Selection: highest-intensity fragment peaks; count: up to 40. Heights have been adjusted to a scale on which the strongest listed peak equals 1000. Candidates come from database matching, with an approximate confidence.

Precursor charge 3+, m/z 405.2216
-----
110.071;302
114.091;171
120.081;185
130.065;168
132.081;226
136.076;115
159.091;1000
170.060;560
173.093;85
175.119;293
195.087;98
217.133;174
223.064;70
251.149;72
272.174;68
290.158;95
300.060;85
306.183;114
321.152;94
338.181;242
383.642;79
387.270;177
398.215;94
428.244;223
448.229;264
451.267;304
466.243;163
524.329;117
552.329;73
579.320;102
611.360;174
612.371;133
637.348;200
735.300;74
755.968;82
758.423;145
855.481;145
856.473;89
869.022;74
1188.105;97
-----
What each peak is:
175.119 y1 +R
387.270 y3 +LV
524.329 y4 +H
611.360 y5 +S
306.183 y5++
758.423 y6 +F
855.481 y7 +P
428.244 y7++
173.093 internal AT
251.149 internal HL
338.181 internal SHL
110.071 H immonium
120.081 F immonium
159.091 W immonium
Sequence: WATPFSHLVR
P(correct): 99%
Intensity explained: 47% | Bond coverage: 6 of 9 | Source protein: Uncharacterized protein (CHLRE_04g225200v5, A0A2K3DUK2) | Stretches of unproven order: W1-T3, L8-V9

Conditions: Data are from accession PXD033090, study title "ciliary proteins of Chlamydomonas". Sample species: Chlamydomonas reinhardtii. Recorded for this sample: strain: 21gr (CC-1690, mt+); genotype: wild type; material: cilia. Protein cleavage by trypsin. Instrument = Q Exactive HF; fragmentation = HCD.